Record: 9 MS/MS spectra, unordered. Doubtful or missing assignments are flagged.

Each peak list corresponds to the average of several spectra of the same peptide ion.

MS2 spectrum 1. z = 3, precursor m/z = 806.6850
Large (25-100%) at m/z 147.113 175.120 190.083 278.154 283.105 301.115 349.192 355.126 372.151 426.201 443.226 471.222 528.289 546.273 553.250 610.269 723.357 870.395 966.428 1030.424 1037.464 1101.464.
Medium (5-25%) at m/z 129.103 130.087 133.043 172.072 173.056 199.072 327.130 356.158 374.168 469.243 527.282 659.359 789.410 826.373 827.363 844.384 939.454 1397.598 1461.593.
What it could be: {"N(+0.98)GQAVGTNTIGSSEAC(+57.02)M(+15.99)LGGM(+15.99)AMK": 0.99}
Chemical formula: C94H160N28O38S4
Calculated monoisotopic mass: 2417.0331 Da
Matched intensity: 80%
Bond coverage: 15 of 23
Residues whose order the peaks leave open: N1-G2, G6-T9, G11-E14, G20-M21
Fragment ions: 129.103 (y1-H2O) | 130.087 (y1-NH3) | 133.043 (C(cam) immonium) | 147.113 (y1) | 173.056 (b2) | 278.154 (y2) | 283.105 (b3-H2O) | 301.115 (b3) | 349.192 (y3) | 355.126 (b4-NH3) | 372.151 (b4) | 374.168 (internal GTNT) | 443.226 (a5) | 471.222 (b5) | 546.273 (y6-CH4SO) | 553.250 (y5) | 610.269 (y6) | 659.359 (y7-CH4SO) | 723.357 (y7) | 826.373 (b9-H2O) | 827.363 (b9-NH3) | 844.384 (b9) | 870.395 (y8) | 939.454 (b10-H2O) | 966.428 (y9-CH4SO) | 1030.424 (y9) | 1037.464 (y10-CH4SO) | 1101.464 (y10) | 1397.598 (y14-CH4SO) | 1461.593 (y14)

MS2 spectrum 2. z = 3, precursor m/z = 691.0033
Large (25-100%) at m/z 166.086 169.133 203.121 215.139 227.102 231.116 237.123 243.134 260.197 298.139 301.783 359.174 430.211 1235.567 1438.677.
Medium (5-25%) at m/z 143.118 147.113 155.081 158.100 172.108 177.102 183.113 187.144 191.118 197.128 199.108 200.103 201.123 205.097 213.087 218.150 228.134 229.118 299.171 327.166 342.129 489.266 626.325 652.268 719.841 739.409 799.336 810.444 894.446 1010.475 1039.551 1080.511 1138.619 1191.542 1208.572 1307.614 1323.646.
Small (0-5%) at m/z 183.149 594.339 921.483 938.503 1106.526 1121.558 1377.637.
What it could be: {"MVQAPIFHVNADDPEAVAF": 0.90}
Chemical formula: C94H139N23O28S
Calculated monoisotopic mass: 2069.9881 Da
Matched intensity: 41%
Bond coverage: 7 of 18
Residues whose order the peaks leave open: M1-V2, P5-D12, P14-V17
Fragment ions: 166.086 (y1) | 203.121 (a2) | 231.116 (b2) | 237.123 (y2) | 298.139 (internal PEA) | 299.171 (internal VQA) | 342.129 (internal DPE) | 359.174 (b3) | 430.211 (b4) | 594.339 (internal PIFHV) | 719.841 (b13++) | 1323.646 (b12) | 1438.677 (b13)

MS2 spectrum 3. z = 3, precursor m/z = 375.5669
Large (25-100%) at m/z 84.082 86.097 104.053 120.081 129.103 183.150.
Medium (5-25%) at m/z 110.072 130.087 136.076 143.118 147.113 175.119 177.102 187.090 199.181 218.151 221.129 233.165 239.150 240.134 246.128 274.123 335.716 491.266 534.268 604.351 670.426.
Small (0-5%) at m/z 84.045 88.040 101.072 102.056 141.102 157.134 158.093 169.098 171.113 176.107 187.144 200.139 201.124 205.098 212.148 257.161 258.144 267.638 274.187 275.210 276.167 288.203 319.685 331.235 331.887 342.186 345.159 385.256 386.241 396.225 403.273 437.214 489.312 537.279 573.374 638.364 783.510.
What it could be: {"MPILPAVQKK": 0.99}
Chemical formula: C52H93N13O12S
Calculated monoisotopic mass: 1123.6787 Da
Matched intensity: 41%
Bond coverage: 6 of 9
Residues whose order the peaks leave open: P2-I3, A6-Q8
Fragment ions: 84.045 (Q-NH3 immonium) | 84.082 (K-NH3 immonium) | 86.097 (L/I immonium) | 101.072 (Q immonium) | 104.053 (M immonium) | 129.103 (y1-H2O) | 130.087 (y1-NH3) | 147.113 (y1) | 275.210 (y2) | 331.887 (y9+++) | 335.716 (y6++) | 342.186 (b3) | 385.256 (y3-H2O) | 386.241 (y3-NH3) | 396.225 (internal PAVQ) | 573.374 (y5) | 670.426 (y6) | 783.510 (y7)

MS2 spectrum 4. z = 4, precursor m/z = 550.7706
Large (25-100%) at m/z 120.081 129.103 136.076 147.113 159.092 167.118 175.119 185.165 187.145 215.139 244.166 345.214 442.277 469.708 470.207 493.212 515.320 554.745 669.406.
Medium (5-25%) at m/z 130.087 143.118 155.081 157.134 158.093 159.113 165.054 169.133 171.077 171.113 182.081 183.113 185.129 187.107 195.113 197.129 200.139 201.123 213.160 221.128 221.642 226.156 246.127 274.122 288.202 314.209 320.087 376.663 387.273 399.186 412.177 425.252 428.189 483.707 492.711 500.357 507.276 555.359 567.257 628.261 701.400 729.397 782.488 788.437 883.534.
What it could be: {"NSHEFHAIN(+0.98)GM(+15.99)IYNLPGLR": 0.95}
Chemical formula: C97H146N28O29S
Calculated monoisotopic mass: 2199.0531 Da
Matched intensity: 36%
Bond coverage: 9 of 18
Residues whose order the peaks leave open: N1-H6, I8-G10, I12-Y13, P16-G17
Fragment ions: 120.081 (F immonium) | 136.076 (Y immonium) | 158.093 (y1-NH3) | 175.119 (y1) | 221.642 (y4++) | 288.202 (y2) | 320.087 (internal N(+0.98)GM(+15.99)) | 376.663 (b6++) | 412.177 (b7++) | 425.252 (y4-NH3) | 442.277 (y4) | 554.745 (b10++) | 555.359 (y5) | 628.261 (b11++) | 669.406 (y6)

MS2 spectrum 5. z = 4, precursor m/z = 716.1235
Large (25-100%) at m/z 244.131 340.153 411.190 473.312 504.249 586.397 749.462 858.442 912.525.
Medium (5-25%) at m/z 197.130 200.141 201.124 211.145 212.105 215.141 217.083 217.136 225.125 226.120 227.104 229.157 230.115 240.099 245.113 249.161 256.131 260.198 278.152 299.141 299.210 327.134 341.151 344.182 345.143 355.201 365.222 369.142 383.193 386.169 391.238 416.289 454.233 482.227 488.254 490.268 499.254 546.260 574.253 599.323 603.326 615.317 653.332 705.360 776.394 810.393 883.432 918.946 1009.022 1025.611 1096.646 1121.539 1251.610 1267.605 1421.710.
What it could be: {"N(+0.98)GVNLFAGDKYAGLSEQALYYIGGVIK": 0.75, "NGVN(+0.98)LFAGDKYAGLSEQALYYIGGVIK": 0.10}
The peaks do not settle the modification site.
Fragment ions (best match): 201.124 (internal LS) | 217.083 (internal SE) | 244.131 (a3) | 260.198 (y2) | 299.141 (internal YY-CO) | 327.134 (internal YY) | 345.143 (internal SEQ) | 369.142 (b4-NH3) | 386.169 (b4) | 416.289 (y4) | 473.312 (y5) | 482.227 (b5-NH3) | 499.254 (b5) | 586.397 (y6) | 749.462 (y7) | 810.393 (b16-H2O++) | 883.432 (b17++) | 912.525 (y8) | 918.946 (b18++) | 1025.611 (y9) | 1096.646 (y10) | 1251.610 (b12) | 1421.710 (b14)

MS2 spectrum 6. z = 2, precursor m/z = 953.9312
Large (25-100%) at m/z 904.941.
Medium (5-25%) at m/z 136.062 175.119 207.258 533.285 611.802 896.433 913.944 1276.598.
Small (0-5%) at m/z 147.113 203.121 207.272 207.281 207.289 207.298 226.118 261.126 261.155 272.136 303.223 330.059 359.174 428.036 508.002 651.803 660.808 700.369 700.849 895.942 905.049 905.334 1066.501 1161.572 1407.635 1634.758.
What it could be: {"MVQLDRYSVS(+79.97)DMINR": 0.50, "MVQLDRYS(+79.97)VSDMINR": 0.50}
The peaks do not settle the modification site.
Fragment ions (best match): 175.119 (y1) | 203.121 (a2) | 272.136 (y2-NH3) | 359.174 (b3) | 533.285 (y4) | 611.802 (y10-H3PO4++) | 651.803 (y10-H2O++) | 660.808 (y10++) | 904.941 (precursor-H3PO4++) | 1066.501 (y9-H3PO4) | 1161.572 (b10-H3PO4) | 1276.598 (b11-H3PO4) | 1407.635 (b12-H3PO4) | 1634.758 (b14-H3PO4)

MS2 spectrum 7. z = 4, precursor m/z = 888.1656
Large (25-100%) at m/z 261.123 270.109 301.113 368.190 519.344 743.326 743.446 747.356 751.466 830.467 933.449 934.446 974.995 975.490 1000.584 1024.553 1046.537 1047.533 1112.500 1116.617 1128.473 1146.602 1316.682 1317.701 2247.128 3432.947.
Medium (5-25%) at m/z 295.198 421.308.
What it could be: {"NDAGGLQSPAC(+57.02)GVVC(+57.02)DPYIC(+57.02)VNSDGISPELTRK": 0.90}
Chemical formula: C147H237N43O53S3
Calculated monoisotopic mass: 3548.6334 Da
Matched intensity: 46%
Bond coverage: 9 of 32
Residues whose order the peaks leave open: N1-A3, G4-S8, P9-G12, C15-D16, P17-V21, N22-D24, G25-I26, P28-K33
Fragment ions: 301.113 (b3) | 743.326 (b8) | 743.446 (y6) | 747.356 (internal PYIC(+57.02)VN) | 830.467 (y7) | 974.995 (y17++) | 975.490 (y17++ 13C) | 1000.584 (y9) | 1112.500 (y19++) | 1128.473 (b12) | 1316.682 (y12) | 1317.701 (y12 13C)

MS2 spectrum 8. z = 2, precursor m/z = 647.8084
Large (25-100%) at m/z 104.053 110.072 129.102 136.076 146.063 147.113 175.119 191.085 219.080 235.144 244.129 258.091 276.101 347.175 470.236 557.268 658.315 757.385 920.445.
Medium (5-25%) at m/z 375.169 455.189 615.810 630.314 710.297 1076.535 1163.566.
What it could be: {"MSGVYVTSHEGK": 0.99}
Chemical formula: C55H87N15O19S
Calculated monoisotopic mass: 1293.6023 Da
Matched intensity: 89%
Bond coverage: 9 of 11
Residues whose order the peaks leave open: H9-G11
Fragment ions: 104.053 (M immonium) | 110.072 (H immonium) | 129.102 (y1-H2O) | 136.076 (Y immonium) | 147.113 (y1) | 191.085 (a2) | 219.080 (b2) | 244.129 (internal SGV) | 258.091 (b3-H2O) | 276.101 (b3) | 347.175 (a4) | 375.169 (b4) | 455.189 (internal TSHE) | 470.236 (y4) | 557.268 (y5) | 658.315 (y6) | 757.385 (y7) | 920.445 (y8) | 1076.535 (y10) | 1163.566 (y11)

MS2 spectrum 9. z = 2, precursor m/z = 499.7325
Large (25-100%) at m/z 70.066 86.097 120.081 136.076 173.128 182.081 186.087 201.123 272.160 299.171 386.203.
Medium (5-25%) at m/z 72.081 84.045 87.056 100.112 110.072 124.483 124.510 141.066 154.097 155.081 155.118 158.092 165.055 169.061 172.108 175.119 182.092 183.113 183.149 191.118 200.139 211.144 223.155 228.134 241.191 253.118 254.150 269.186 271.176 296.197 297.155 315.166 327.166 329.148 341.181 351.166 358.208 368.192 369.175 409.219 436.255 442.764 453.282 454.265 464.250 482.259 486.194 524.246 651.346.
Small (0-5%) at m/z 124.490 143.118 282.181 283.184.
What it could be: {"NGENALAFY": 0.90}
Chemical formula: C45H63N11O15
Calculated monoisotopic mass: 997.4505 Da
Matched intensity: 26%
Bond coverage: 3 of 8
Residues whose order the peaks leave open: N1-A5, L6-A7
Fragment ions: 84.045 (E-H2O immonium) | 86.097 (L/I immonium) | 87.056 (a1) | 120.081 (F immonium) | 136.076 (Y immonium) | 182.081 (y1) | 299.171 (internal NAL) | 329.148 (y2) | 486.194 (b5)

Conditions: Material from Escherichia coli was analysed. Fragmentation method: HCD.